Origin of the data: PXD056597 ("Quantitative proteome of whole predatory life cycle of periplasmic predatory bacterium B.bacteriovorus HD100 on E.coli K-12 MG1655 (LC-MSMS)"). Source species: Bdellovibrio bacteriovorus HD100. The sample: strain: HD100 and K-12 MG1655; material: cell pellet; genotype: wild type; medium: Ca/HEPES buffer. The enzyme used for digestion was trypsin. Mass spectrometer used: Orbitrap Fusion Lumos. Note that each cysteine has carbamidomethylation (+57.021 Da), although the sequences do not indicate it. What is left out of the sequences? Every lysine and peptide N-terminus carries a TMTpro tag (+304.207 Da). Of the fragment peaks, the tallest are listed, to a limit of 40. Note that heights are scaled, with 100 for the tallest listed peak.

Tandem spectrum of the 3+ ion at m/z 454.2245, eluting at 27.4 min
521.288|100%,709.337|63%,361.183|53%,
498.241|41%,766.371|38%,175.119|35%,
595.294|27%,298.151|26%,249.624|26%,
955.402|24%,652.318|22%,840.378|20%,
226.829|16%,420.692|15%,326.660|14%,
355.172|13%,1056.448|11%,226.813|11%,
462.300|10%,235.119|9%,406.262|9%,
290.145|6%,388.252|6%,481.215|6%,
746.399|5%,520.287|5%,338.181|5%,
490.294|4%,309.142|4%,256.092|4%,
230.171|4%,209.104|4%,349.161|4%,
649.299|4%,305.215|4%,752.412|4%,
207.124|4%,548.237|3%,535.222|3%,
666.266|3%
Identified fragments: y1 +R = 175.119; y2 +D = 290.145; y3 +A = 361.183; y4 +H = 498.241; y4^2 = 249.624; y5 +P = 595.294; y5^2 = 298.151; y6^2 +G = 326.660; y7^2 +G = 355.172; y8 +M = 840.378; y8^2 = 420.692; y9 +D = 955.402; b1 +T = 406.262; b2 +D = 521.288; b5 +MGG = 766.371; y4-NH3 = 481.215; int. PH-CO = 207.124; int. HA = 209.104; int. PH = 235.119; int. GGPH = 349.161; tag ion = 305.215
Proposed sequence: TDMGGPHADR
Match probability: 99%
Other candidates: none
PTMs: only the fixed ones; Formula: C49[13C]7H90N16[15N]2O19S; Mass error: -0.7 ppm; Share of listed intensity explained: 71%; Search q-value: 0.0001; Source protein: Short chain dehydrogenase (atsC, Q6MHI6); Location: 194-203; Species: Bdellovibrio bacteriovorus; Measured neutral mass: 1359.652 Da; Order not shown by the fragments: none